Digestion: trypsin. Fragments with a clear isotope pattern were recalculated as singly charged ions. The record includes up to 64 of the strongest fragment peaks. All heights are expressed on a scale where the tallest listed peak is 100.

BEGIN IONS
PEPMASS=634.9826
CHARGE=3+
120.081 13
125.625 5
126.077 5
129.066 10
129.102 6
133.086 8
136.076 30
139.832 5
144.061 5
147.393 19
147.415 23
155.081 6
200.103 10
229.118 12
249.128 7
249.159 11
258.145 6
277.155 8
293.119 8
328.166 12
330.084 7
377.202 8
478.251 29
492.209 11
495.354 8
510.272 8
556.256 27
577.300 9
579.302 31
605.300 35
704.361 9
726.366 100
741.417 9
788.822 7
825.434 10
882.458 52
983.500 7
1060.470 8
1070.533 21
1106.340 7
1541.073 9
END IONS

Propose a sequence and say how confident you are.
AGAEYIVESTGVFTTTEK
Estimated confidence: secure, 99%
Next best: none

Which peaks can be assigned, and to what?
immonium F (120.081), b2 (129.066), y1-H2O (129.102), immonium Y (136.076), b3 (200.103), int(VE) (229.118), int(YI-CO) (249.159), y2-H2O (258.145), int(YI) (277.155), y3 (377.202), y4 (478.251), b5 (492.209), a6 (577.300), y5 (579.302), b6 (605.300), b7 (704.361), y6 (726.366), y7 (825.434), y8 (882.458), y9 (983.500), y10 (1070.533)